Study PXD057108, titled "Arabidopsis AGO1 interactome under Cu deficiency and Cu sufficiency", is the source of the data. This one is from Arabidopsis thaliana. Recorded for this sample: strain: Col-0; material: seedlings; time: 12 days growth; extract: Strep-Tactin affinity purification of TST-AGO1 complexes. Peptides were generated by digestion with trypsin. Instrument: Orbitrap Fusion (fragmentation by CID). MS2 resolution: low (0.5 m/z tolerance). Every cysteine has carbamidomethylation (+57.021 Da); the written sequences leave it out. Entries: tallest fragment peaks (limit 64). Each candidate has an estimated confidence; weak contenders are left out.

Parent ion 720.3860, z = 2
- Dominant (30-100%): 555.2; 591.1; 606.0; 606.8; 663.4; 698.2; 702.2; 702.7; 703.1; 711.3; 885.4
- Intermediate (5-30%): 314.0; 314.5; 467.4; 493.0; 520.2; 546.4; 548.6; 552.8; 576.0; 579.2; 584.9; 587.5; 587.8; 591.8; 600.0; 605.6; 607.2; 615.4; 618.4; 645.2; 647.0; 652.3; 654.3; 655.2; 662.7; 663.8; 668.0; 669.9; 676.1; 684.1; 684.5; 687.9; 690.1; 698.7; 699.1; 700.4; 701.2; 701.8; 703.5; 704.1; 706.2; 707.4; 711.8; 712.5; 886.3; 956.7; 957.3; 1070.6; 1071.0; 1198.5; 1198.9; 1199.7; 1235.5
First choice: LQQNAPLEENKR (confidence 0.99)
Chemical formula: C60H102N20O21 | Monoisotopic mass: 1438.7528 Da | Intensity explained: 26% | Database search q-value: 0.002
Explained peaks:
467.4,b4-NH3
546.4,y4
555.2,b5
600.0,y10 2+
652.3,b6
711.3,parent-H2O 2+
885.4,y7
886.3,y7 M+1
956.7,y8
1070.6,y9
1198.5,y10